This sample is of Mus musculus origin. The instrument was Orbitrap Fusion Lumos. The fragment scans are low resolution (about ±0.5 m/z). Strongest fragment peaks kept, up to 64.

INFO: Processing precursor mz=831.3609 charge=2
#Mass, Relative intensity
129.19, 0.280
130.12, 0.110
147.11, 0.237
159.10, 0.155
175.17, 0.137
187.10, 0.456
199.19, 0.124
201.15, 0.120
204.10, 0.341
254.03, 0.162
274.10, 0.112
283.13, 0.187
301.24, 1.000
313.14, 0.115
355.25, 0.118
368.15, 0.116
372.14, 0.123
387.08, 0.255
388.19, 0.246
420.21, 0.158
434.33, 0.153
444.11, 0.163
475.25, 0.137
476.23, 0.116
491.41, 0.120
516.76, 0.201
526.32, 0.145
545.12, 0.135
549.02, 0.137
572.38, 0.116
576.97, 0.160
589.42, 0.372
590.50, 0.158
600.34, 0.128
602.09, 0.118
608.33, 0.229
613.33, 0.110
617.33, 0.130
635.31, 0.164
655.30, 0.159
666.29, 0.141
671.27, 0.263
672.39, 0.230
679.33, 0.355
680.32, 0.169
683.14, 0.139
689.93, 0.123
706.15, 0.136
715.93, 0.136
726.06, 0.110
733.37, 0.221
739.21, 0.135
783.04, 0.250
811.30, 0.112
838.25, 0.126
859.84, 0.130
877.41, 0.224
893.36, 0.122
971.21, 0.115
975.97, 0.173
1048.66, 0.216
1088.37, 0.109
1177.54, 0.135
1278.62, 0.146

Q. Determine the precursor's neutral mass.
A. It is 1660.707 Da, since (m/z − 1.00728) × 2 gives that value.

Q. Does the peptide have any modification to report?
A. Yes, as follows: phosphorylation on S9.

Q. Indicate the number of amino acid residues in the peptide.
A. Residues: 16.

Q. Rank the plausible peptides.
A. DAVTEGNHS[Phospho]PVSSPGK (0.99)

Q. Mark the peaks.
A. y1 = 147.11 | a2 = 159.10 | b2 = 187.10 | y2 = 204.10 | y3-H2O = 283.13 | y3 = 301.24 | b4 = 387.08 | y5 = 475.25 | y7 = 671.27 | y8 = 838.25 | y9-H3PO4 = 877.41 | b9-H3PO4 = 893.36 | b10 = 1088.37 | y12-H3PO4 = 1177.54 | y13-H3PO4 = 1278.62

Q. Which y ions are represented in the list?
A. y1, y2, y3, y5, y7 and y8.

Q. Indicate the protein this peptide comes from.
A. A-kinase anchor protein SPHKAP (Sphkap, Q6NSW3), residues 1361 to 1376.

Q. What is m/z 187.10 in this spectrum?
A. The peak at m/z 187.10 belongs to b2, i.e. the first 2 residues (DA), charge 1+.